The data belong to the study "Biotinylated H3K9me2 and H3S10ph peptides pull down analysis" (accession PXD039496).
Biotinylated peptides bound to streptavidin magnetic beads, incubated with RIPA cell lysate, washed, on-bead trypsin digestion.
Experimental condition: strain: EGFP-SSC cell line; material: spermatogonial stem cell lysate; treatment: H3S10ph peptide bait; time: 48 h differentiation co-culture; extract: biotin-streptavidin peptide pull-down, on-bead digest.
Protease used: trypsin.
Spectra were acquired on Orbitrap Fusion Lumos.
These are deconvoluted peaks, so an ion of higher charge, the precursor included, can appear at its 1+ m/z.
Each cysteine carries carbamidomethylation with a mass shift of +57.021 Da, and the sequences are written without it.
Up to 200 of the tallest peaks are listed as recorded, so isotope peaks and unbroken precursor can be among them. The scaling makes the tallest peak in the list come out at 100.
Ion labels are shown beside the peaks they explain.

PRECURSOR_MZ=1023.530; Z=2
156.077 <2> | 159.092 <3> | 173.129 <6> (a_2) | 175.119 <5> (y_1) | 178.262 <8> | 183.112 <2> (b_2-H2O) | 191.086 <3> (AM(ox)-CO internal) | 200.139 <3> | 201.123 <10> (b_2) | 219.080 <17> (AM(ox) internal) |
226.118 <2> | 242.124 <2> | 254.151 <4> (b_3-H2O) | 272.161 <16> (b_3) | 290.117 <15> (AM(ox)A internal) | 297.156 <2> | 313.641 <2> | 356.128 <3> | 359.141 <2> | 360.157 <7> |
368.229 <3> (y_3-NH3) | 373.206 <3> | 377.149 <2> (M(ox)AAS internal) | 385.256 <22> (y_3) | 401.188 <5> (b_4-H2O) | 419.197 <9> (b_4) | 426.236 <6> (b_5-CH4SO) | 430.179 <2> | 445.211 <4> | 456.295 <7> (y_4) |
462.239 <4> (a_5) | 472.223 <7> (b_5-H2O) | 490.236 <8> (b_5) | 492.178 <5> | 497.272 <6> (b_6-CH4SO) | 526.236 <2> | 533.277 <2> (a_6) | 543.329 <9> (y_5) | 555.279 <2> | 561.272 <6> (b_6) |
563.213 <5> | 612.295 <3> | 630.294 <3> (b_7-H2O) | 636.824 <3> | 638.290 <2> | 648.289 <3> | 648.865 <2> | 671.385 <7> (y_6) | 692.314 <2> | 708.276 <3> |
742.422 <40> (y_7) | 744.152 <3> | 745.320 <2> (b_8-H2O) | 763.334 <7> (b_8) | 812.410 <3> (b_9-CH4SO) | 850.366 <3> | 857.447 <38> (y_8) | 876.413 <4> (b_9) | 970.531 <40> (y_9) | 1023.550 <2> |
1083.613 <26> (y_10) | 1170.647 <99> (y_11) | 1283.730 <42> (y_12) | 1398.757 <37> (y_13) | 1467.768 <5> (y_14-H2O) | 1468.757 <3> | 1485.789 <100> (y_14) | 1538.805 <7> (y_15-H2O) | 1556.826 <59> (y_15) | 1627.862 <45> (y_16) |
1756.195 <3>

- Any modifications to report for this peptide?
  Yes; oxidation on M4.

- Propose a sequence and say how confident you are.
  SLAM(ox)AASDISLLDAQSAPLR, probability 99%

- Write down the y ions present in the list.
  y1, y3, y4, y5, y6, y7, y8, y9, y10, y11, y12, y13, y14, y15 and y16.